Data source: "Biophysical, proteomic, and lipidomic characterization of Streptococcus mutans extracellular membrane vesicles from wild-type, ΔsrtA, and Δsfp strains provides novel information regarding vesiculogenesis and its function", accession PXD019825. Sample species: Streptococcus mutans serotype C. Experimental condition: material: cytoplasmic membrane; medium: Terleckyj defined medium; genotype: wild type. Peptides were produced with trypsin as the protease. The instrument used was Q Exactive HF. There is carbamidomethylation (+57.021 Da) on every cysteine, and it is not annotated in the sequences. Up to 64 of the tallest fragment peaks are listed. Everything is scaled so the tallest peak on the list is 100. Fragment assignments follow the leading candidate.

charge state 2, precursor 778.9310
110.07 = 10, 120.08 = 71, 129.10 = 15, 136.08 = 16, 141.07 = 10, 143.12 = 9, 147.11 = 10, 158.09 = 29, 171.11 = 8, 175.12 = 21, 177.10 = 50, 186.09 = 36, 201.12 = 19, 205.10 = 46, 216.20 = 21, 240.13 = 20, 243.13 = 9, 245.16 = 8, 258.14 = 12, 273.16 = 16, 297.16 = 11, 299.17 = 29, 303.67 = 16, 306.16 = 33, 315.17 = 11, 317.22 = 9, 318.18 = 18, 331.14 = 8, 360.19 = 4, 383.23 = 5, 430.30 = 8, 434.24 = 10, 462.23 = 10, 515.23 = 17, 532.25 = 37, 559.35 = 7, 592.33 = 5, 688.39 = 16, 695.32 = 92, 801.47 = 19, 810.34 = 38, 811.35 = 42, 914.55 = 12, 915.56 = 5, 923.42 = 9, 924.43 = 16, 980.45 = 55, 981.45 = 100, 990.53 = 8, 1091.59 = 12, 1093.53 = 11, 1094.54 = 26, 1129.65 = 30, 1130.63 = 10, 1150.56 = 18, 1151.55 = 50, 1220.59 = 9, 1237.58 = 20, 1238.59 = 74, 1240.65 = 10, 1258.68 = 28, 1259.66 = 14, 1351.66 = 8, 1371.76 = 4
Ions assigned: 129.10 -> y1-H2O | 147.11 -> y1 | 158.09 -> a2 | 186.09 -> b2 | 299.17 -> b3 | 317.22 -> y3 | 430.30 -> y4 | 559.35 -> y5 | 688.39 -> y6 | 801.47 -> y7 | 914.55 -> y8 | 1129.65 -> y10 | 1240.65 -> b11 | 1258.68 -> y11 | 1371.76 -> y12
Call: NAIESQLIEELGIK, 99%
Theoretical neutral mass: 1555.8457 Da; Intensity explained: 19%; Bond coverage: 10 of 13; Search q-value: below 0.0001; Source protein: Cell division protein DivIB (divIB, A0AAX1K0R0); Protein positions: 138-151; Taxon: Streptococcus mutans; Order not fixed by the main ion series: N1-A2, S5-Q6, G12-I13
Likely co-fragmented peptide: GFLSGLGIDYPEMR (2+, m/z 777.88): 175.12 -> y1 | 205.10 -> b2 | 306.16 -> y2 | 318.18 -> b3 | 462.23 -> b5 | 532.25 -> y4 | 695.32 -> y5 | 810.34 -> y6 | 923.42 -> y7 | 980.45 -> y8 | 1093.53 -> y9 | 1150.56 -> y10 | 1237.58 -> y11